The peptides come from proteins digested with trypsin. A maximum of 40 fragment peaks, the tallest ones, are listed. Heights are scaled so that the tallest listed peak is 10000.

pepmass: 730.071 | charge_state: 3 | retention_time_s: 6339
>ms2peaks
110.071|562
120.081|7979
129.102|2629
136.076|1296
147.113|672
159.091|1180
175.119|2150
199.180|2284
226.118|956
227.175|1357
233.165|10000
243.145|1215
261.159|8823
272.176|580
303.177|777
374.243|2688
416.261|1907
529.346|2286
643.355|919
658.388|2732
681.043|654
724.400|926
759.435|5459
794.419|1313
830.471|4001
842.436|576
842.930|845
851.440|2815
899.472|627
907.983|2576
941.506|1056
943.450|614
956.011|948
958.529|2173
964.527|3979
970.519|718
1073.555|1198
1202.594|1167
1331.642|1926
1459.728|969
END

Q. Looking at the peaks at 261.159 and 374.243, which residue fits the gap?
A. A difference of 113.084 is observed; it matches leucine or isoleucine (L/I), residue mass 113.084.

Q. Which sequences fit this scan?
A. FLLINKKEEDQATEILQR
P(correct): 0.99

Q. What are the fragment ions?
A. immonium F = 120.081, y(1) = 175.119, int(LL-CO) = 199.180, int(LL) = 227.175, a(2) = 233.165, int(NK) = 243.145, b(2) = 261.159, y(2) = 303.177, b(3) = 374.243, y(3) = 416.261, y(4) = 529.346, y(16)+++ = 643.355, y(5) = 658.388, y(17)+++ = 681.043, precursor-NH3+++ = 724.400, y(6) = 759.435, y(13)++ = 794.419, y(7) = 830.471, y(14)-H2O++ = 842.436, y(14)-NH3++ = 842.930, y(14)++ = 851.440, y(15)-NH3++ = 899.472, y(15)++ = 907.983, y(8)-NH3 = 941.506, y(16)-NH3++ = 956.011, y(8) = 958.529, y(16)++ = 964.527, y(9) = 1073.555, y(10) = 1202.594, y(11) = 1331.642, y(12) = 1459.728